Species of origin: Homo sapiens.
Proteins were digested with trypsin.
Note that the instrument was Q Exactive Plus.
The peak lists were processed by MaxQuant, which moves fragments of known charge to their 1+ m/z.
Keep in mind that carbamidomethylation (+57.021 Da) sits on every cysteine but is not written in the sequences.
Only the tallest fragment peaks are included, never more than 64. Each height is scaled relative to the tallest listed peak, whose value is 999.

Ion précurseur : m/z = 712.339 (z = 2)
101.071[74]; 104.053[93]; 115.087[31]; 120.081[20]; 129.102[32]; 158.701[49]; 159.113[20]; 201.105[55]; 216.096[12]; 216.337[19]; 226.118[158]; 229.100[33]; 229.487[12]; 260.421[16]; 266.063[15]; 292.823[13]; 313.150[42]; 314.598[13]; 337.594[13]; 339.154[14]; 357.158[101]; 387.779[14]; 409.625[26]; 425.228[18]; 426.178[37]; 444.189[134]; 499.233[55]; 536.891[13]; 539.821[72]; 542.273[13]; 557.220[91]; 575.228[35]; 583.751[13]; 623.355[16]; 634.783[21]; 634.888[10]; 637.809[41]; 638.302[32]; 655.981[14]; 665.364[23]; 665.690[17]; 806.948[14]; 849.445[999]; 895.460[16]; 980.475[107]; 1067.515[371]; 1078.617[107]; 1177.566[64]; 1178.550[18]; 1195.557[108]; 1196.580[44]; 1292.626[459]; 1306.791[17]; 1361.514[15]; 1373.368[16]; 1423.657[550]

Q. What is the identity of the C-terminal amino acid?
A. R, that is, arginine.

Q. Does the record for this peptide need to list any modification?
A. No, there is none to report.

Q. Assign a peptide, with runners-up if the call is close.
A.
1. MPQSMPEYALTR 0.99

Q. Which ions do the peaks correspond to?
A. 623.355 = y5, 849.445 = y7 +PE, 425.228 = y7++, 980.475 = y8 +M, 1067.515 = y9 +S, 1195.557 = y10 +Q, 1292.626 = y11 +P, 229.100 = b2 +MP, 357.158 = b3 +Q, 444.189 = b4 +S, 575.228 = b5 +M, 1177.566 = y10-H2O, 1178.550 = y10-NH3, 637.809 = y11-H2O++, 638.302 = y11-NH3++, 339.154 = b3-H2O, 426.178 = b4-H2O, 557.220 = b5-H2O, 201.105 = a2, 1423.657 = prec, 216.096 = int QS, 226.118 = int PQ, 313.150 = int PQS, 101.071 = imm(Q), 104.053 = imm(M)